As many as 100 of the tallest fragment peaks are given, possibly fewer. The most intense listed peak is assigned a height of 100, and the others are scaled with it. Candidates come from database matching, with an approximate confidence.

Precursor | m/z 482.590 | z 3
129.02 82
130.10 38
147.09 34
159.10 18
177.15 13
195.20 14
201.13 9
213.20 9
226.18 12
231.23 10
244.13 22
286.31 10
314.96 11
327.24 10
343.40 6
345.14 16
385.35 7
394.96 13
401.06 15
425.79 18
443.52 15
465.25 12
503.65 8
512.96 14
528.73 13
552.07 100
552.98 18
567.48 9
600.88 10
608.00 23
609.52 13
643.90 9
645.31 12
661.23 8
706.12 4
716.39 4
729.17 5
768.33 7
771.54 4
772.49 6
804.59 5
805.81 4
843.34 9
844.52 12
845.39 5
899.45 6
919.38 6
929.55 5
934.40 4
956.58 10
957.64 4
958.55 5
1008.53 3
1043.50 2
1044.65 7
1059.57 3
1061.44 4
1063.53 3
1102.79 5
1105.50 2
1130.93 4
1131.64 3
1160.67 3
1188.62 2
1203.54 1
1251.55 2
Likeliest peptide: ERDSRISQMPVK
Confidence in the match: 98%
Cleavages seen: 8 of 11 | Species: Mus musculus
Fragment matches: 552.07 is b9^2, 129.02 is y1-H2O, 147.09 is y1, 345.14 is y6^2, 401.06 is b3, 844.52 is b7, 600.88 is b10^2, 286.31 is b2, 201.13 is b3^2, 845.39 is b7 M+1, 958.55 is y8, 1160.67 is y10

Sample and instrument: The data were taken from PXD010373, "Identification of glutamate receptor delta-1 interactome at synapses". Sample: Mus musculus. The sample: strain: Swiss; material: brain synaptic membrane fraction; time: postnatal day 15; extract: immunoprecipitation, on-bead tryptic digest. The peptides come from proteins digested with trypsin. Recorded with HCD fragmentation (instrument: Orbitrap Fusion Lumos). Expect fragment mass errors of up to 0.5 m/z.